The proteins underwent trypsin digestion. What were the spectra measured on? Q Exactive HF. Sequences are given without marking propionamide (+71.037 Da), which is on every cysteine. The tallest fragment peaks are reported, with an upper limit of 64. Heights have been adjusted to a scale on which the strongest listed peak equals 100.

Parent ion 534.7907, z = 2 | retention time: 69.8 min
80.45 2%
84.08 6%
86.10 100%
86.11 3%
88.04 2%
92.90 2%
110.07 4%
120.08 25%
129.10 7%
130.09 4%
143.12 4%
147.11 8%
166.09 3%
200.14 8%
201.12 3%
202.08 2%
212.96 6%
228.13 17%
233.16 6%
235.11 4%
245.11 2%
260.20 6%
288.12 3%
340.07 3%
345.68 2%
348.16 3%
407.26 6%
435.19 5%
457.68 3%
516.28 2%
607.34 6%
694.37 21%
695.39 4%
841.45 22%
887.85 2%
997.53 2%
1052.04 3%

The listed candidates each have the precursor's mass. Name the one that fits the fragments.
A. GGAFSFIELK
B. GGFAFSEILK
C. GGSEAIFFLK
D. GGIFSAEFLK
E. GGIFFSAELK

D fits best. b and y ion matches: 2 for A, 2 for B, 4 for C, 7 for D and 5 for E.

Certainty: almost certain, 99%
Annotated peaks:
84.08: imm(K-NH3)
86.10: imm(L/I)
120.08: imm(F)
129.10: y1-H2O
130.09: y1-NH3
147.11: y1
200.14: a3
228.13: b3
235.11: internal-FS
260.20: y2
288.12: internal-SAE
348.16: internal-AEF
407.26: y3
435.19: internal-FSAE
607.34: y5
694.37: y6
841.45: y7